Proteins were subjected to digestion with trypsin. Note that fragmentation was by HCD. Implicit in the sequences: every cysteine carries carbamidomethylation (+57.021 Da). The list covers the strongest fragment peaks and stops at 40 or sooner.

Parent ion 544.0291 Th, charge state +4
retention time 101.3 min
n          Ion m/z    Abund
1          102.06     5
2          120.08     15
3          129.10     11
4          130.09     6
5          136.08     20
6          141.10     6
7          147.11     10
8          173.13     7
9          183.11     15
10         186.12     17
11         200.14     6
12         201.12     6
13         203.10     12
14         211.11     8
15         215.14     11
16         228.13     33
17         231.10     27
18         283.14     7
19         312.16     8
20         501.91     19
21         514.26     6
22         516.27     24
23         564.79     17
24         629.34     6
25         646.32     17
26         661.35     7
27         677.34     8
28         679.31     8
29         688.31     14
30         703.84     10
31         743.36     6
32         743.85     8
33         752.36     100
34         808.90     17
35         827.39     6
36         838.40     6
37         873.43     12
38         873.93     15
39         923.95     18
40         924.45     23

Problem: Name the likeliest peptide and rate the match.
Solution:
#1 INVTEIPDTLREDQMRDK | 99%

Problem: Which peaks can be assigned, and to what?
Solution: 752.36 = y12++, 228.13 = b2, 231.10 = TE internal, 924.45 = y15++ M+1, 501.91 = y12+++, 923.95 = y15++, 646.32 = y10++, 808.90 = y13++, 183.11 = VT-H2O internal, 873.93 = y14++ M+1, 873.43 = y14++, 203.10 = TE-CO internal, 215.14 = TL internal, 129.10 = y1-H2O, 703.84 = y11++, 147.11 = y1, 211.11 = b2-NH3, 743.85 = y12-NH3++, 677.34 = y5, 173.13 = VT-CO internal, 130.09 = y1-NH3, 201.12 = VT internal, 743.36 = y12-H2O++, 514.26 = LRED internal, 200.14 = a2, 102.06 = immonium E

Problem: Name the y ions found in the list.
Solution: y1, y5, y10, y11, y12, y13, y14 and y15.

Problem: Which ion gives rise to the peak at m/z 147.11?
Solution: The identity of the m/z 147.11 peak is y1: the last residue (K), charge 1+.

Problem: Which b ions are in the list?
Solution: b2.

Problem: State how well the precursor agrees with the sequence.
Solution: The m/z should be 544.0284 in theory, so the error is +1.3 ppm.